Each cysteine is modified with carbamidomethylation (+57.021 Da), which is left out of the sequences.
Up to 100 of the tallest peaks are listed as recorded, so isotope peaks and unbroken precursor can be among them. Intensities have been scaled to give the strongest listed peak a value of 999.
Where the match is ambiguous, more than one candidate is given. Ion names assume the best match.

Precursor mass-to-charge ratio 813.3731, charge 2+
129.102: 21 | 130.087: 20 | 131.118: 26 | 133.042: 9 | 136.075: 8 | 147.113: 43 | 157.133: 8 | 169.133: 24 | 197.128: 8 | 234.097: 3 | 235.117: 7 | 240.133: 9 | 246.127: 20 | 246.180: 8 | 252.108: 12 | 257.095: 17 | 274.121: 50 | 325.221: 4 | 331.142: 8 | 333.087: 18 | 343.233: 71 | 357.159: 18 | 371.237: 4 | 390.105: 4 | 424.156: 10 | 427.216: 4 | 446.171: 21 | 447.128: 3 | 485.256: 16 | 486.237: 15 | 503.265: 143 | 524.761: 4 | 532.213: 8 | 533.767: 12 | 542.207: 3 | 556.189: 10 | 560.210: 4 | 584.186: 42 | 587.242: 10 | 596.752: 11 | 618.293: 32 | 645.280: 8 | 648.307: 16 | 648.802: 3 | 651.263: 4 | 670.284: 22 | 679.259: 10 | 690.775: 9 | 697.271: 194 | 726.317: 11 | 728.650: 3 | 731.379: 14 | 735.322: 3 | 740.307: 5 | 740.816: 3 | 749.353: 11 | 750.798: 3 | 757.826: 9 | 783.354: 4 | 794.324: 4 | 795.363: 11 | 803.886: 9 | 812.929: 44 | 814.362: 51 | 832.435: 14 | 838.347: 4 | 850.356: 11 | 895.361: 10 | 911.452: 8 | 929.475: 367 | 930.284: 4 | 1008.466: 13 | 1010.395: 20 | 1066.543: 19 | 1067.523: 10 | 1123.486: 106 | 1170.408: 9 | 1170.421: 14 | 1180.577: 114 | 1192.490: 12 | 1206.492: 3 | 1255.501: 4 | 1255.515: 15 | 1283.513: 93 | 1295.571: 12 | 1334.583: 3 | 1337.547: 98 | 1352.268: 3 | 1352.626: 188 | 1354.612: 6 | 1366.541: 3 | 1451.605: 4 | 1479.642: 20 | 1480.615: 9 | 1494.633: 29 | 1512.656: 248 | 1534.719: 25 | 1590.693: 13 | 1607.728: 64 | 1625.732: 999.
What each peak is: 147.113 [y1] | 246.180 [y2] | 343.233 [y3] | 503.265 [y4] | 618.293 [y5] | 731.379 [y6] | 929.475 [y8] | 1066.543 [y9] | 533.767 [y9^2+] | 1180.577 [y11] | 648.307 [y12^2+] | 1352.626 [y13] | 1512.656 [y14] | 274.121 [b2] | 331.142 [b3] | 446.171 [b4] | 560.210 [b6] | 697.271 [b7] | 794.324 [b8] | 1008.466 [b10] | 1123.486 [b11] | 1283.513 [b12] | 1479.642 [b14] | 129.102 [y1-H2O] | 130.087 [y1-NH3] | 325.221 [y3-H2O] | 485.256 [y4-H2O] | 486.237 [y4-NH3] | 524.761 [y9-H2O^2+] | 1494.633 [y14-H2O] | 542.207 [b6-H2O] | 679.259 [b7-H2O] | 246.127 [a2] | 1255.515 [a12] | 1625.732 [prec] | 169.133 [PV-CO internal] | 197.128 [PV internal] | 235.117 [HP internal] | 252.108 [GGH internal] | 333.087 [CGD internal] | 357.159 [CPV internal] | 390.105 [CGDG internal] | 427.216 [PTID internal] | 133.042 [immonium C(cam)]
Call: ICGDGGHPTIDCPVK
Probability correct: 0.99
Modified residues: only the fixed ones | Calculated monoisotopic mass: 1624.7338 Da | Precursor error: -1.3 ppm | Explained intensity: 80% | Bond coverage: 13 of 14 | Measured neutral mass: 1624.732 Da | Order not fixed by the main ion series: none

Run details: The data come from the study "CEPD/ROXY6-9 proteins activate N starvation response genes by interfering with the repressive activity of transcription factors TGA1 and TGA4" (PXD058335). Sample: Arabidopsis thaliana. Proximity labeling (TurboID) was used to identify proteins near the glutaredoxin-like protein ROXY9/CEPD in Arabidopsis roots, to understand how CEPDs activate nitrogen starvation response genes through TGA1/TGA4 transcription factors. Roots from UBQ10:HA2-TurboID-ROXY9 lines (cepd quadruple mutant background) and a UBQ10:HA2-TurboID control line, grown under full-nutrition or full-to-low nitrogen transfer regimes, were biotin-labeled in 4 independent experiments. Experimental condition: strain: Col-0; material: root; treatment: biotin 150 µM, 1 h; extract: streptavidin pull-down of biotinylated proteins. The peptides come from proteins digested with trypsin. Spectra from Q Exactive HF. Fragments with a clear isotope pattern were recalculated as singly charged ions.